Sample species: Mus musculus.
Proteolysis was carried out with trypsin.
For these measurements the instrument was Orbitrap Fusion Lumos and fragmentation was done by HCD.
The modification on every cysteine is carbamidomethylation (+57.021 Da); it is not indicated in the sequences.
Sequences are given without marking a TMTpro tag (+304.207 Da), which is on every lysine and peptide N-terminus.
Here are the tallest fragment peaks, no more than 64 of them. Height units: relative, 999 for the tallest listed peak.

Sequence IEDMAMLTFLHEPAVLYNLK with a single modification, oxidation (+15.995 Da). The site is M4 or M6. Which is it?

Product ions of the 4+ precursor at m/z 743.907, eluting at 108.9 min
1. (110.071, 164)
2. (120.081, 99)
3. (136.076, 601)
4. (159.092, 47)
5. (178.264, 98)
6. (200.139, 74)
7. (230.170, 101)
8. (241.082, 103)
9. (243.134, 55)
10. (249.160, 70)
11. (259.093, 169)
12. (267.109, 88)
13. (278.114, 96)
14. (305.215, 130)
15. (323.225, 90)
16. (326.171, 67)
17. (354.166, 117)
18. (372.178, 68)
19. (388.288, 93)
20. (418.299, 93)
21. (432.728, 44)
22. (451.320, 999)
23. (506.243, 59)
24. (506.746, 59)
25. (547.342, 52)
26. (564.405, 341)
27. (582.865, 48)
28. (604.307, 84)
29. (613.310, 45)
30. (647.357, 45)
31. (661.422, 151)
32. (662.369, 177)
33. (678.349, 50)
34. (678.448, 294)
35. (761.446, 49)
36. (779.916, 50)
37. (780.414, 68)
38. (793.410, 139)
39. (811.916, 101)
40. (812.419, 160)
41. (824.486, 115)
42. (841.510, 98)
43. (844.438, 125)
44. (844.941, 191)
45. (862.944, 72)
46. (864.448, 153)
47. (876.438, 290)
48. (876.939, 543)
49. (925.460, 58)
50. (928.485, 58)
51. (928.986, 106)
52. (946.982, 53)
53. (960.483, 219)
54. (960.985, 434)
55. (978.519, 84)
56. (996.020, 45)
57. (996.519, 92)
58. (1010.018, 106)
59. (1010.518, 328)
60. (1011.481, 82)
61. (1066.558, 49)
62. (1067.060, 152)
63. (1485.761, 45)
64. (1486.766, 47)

Take b_4 at 793.410 and b_5 at 864.448: this evidence fits M6 and not M4. Assigned site M6: IEDMAM(ox)LTFLHEPAVLYNLK.

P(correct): 99%
Annotation:
ion	m/z
y_1	451.32
y_2	564.41
y_3	678.45
y_4	841.51
b_1	418.30
b_2	547.34
b_3	662.37
b_4	793.41
b_5	864.45
b_6	1011.48
b_10	1485.76
b_11++	811.92
b_12++	876.44
b_14++	960.48
b_15++	1010.02
b_16++	1066.56
y_3-NH3	661.42
y_4-NH3	824.49
int. HE	267.11
int. YN	278.11
imm H	110.07
imm F	120.08
imm Y	136.08
whole tag	305.22
b_11++ M+1	812.42
b_12++ M+1	876.94
b_14++ M+1	960.99
b_10 M+1	1486.77